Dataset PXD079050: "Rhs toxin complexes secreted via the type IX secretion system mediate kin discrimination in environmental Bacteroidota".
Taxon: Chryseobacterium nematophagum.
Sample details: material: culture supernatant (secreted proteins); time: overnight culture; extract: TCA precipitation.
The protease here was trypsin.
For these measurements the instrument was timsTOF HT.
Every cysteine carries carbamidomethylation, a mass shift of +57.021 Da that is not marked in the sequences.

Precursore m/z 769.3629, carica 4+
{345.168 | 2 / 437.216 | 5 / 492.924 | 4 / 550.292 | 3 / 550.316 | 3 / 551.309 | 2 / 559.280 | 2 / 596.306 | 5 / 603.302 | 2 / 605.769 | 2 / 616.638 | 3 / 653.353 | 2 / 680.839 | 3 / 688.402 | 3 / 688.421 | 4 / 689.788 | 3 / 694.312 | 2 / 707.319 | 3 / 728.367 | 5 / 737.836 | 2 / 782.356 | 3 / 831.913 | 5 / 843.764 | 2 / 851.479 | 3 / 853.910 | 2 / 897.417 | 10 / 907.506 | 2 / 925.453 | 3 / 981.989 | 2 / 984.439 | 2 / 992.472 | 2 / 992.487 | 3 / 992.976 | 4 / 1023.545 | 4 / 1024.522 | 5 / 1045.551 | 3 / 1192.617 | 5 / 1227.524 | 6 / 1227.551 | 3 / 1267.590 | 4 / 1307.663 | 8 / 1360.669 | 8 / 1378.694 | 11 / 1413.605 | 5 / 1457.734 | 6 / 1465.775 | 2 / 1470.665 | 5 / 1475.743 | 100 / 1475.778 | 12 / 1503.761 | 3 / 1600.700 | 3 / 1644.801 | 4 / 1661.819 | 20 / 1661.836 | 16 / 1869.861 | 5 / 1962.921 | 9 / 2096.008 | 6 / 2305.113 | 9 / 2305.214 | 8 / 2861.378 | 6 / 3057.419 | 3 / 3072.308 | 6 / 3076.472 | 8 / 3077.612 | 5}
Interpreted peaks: 688.421 y6; 851.479 y7; 1045.551 y9; 1192.617 y10; 1307.663 y11; 1378.694 y12; 1475.743 y13; 1661.819 y14; 616.638 y15^3+; 1962.921 y16; 437.216 b4; 550.292 b5; 897.417 b8; 984.439 b9; 1227.524 b11; 1413.605 b12; 707.319 b12^2+; 1360.669 y12-18; 680.839 y12-18^2+; 1457.734 y13-18; 1644.801 y14-17
Top candidate: DLHALMTDSQDWWPADFGHYGPLFVR
Assignment confidence: confident
Runners-up: none
Chemical formula: C143H196N36O39S | Monoisotopic mass: 3073.4181 Da | Precursor error: +1.4 ppm | Explained intensity: 55% | Bonds covered: 14 of 25 | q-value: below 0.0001 | Protein: Catalase-peroxidase (katG, A0A3M7L902) | Residues: 74-99 | Organism: Chryseobacterium nematophagum | Observed mass: 3073.422 Da